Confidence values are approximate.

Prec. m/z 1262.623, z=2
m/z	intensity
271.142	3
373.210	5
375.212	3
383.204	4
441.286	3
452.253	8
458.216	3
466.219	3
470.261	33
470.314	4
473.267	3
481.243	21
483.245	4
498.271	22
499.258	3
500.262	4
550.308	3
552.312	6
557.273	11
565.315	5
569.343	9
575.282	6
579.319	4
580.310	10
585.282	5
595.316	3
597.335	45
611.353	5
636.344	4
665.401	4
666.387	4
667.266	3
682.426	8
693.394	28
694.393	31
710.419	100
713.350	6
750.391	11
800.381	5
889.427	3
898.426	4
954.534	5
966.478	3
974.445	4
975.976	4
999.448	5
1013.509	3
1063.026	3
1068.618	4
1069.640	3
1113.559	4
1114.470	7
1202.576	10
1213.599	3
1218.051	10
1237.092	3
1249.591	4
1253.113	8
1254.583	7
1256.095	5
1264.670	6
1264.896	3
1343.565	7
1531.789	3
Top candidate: VC[+71.0371]LTSPDPDDPLSSYINANYIR (high)
Molecular formula: C110H170N28O38S | Explained intensity: 10% | Backbone bonds with an ion: 7 of 21 | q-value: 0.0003 | Taxon: Homo sapiens | Neutral mass: 2523.231 Da | Order not fixed by the main ion series: V1-S5, P6-D9, P11-S13, S14-I16, N19-R22
Identified fragments: 557.273 is b5-H2O; 565.315 is y4; 575.282 is b5; 636.344 is y5; 750.391 is y6; 966.478 is y17-H2O²⁺; 999.448 is b9; 1113.559 is y9; 1114.470 is b10
Probably co-isolated: GNVQVVIPFLTESYSSSQDPPEK (2+, m/z 1261.12): 271.142 is b3; 373.210 is y3; 470.261 is y4; 597.335 is b6; 710.419 is b7; 800.381 is y7; 954.534 is b9; 974.445 is y9

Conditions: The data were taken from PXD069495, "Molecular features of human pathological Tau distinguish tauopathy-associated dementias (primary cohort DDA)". The sample was taken from Homo sapiens. Conditions of this sample: material: cerebral cortex; clinical group: chronic traumatic encephalopathy; extract: sarkosyl-insoluble fraction. Protease for the digest: trypsin. The instrument in this experiment was timsTOF Pro.